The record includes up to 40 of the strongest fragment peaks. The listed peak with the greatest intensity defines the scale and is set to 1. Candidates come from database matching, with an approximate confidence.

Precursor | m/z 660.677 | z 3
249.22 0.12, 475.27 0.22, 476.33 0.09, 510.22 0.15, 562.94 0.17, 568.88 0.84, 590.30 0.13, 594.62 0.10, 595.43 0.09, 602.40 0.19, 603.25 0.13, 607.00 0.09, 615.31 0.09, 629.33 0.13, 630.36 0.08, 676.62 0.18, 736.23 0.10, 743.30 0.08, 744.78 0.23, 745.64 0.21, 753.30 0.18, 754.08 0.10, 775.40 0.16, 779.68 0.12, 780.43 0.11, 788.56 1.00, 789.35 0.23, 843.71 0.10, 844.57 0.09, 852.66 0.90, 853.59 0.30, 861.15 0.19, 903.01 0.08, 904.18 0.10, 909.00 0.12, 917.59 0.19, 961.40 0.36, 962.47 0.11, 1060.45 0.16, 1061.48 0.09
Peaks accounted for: y4 (475.27), y5 (590.30), y7 (775.40), y9 (961.40), y10 (1060.45), y12^2 (676.62), y14^2 (788.56), y15^2 (852.66), y15^3 (568.88), b5 (629.33), b8^2 (510.22), b13^2 (753.30), b15^2 (861.15), b16^2 (917.59), a2 (249.22), y4 M+1 (476.33), y9 M+1 (962.47), y10 M+1 (1061.48)
Candidate: YIKSHYKVGENADSQIK, near certain, 99%
Elemental formula: C88H138N24O28
Calculated monoisotopic mass: 1979.0112 Da
Protein match: Histone H1.0 (H1-0, P07305)
Protein positions: 53-69
Organism: Homo sapiens

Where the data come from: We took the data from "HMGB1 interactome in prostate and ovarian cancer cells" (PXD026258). The material is from Homo sapiens. Sample conditions: material: cancer cells. The protease used was trypsin. The mass spectrometer used was LTQ Orbitrap Velos, with CID as the fragmentation method. The fragment scans are low resolution (about ±0.5 m/z).